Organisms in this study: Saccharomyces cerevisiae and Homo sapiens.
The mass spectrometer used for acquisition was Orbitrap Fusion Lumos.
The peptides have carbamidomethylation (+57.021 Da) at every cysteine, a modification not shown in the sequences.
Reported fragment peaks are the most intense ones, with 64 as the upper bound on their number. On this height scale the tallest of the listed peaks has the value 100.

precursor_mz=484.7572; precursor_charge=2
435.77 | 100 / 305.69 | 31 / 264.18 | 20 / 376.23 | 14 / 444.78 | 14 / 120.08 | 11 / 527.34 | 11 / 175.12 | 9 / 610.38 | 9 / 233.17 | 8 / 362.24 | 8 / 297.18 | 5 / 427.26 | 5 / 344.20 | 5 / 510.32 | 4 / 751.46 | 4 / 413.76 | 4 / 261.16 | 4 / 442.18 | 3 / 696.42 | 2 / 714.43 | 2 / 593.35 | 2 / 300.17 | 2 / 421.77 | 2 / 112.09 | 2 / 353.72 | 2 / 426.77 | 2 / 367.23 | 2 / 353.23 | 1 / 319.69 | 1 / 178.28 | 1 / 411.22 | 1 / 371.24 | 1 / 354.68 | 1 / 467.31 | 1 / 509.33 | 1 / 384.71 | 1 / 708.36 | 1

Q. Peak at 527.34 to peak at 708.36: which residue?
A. The gap amounts to 181.02; the matching residue is threonine (T) with phosphorylation at residue mass 181.01.

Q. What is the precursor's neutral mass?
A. 967.500 Da, calculated as (m/z − 1.00728) × 2.

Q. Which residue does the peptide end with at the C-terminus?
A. R (arginine).

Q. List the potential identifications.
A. FLT[Phospho]PVRR, 99%

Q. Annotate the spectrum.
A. [(112.09, "immonium R-NH3"), (120.08, "immonium F"), (175.12, "y1"), (233.17, "a2"), (261.16, "b2"), (264.18, "y4 2+"), (305.69, "y5-H3PO4 2+"), (344.20, "b3-H3PO4"), (353.23, "PVR internal"), (354.68, "y5 2+"), (362.24, "y6-H3PO4 2+"), (411.22, "y6 2+"), (435.77, "precursor-H3PO4 2+"), (442.18, "b3"), (509.33, "y4-H2O"), (510.32, "y4-NH3"), (527.34, "y4"), (610.38, "y5-H3PO4"), (696.42, "b6-H3PO4"), (708.36, "y5")]

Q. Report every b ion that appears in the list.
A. b2 and b3.